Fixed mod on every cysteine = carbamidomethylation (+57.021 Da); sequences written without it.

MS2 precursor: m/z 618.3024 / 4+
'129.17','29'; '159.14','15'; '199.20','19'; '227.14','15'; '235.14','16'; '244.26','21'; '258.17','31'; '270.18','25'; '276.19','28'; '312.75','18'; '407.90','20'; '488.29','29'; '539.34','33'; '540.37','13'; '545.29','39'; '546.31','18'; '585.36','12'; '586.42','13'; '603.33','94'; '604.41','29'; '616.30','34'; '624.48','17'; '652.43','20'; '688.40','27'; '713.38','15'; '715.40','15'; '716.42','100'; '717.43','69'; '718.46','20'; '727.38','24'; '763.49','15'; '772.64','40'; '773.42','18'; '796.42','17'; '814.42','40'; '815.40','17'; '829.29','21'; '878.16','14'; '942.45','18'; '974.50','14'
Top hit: M(+15.99)LRGELPEGWDKDLPTAGPDEK
Probability: 0.99
Mods: oxidation on M1; Theoretical neutral mass: 2469.1846 Da; Precursor mass error: -1.7 ppm; Matched intensity: 60%; Order not fixed by the main ion series: M1-E5, P7-E8, G9-D13, P15-T16, P19-D20, E21-K22
Fragment annotation: 129.17 [y1-H2O] | 159.14 [imm W] | 258.17 [y2-H2O] | 276.19 [y2] | 488.29 [y4] | 545.29 [y5] | 546.31 [y5 isotope] | 585.36 [b5-H2O or b15 3+] | 603.33 [b5] | 604.41 [b5 isotope] | 616.30 [y6] | 716.42 [b6] | 763.49 [b13-H2O 2+] | 772.64 [b13 2+] | 796.42 [y8-H2O or b7-NH3] | 814.42 [y8] | 815.40 [y8 isotope] | 829.29 [b14 2+ or y15 2+] | 878.16 [y16 2+] | 942.45 [b8]

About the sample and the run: Proteolysis: trypsin. The fragmentation method was HCD, and the measurements were made on Orbitrap Fusion. Expect fragment mass errors of up to 0.5 m/z.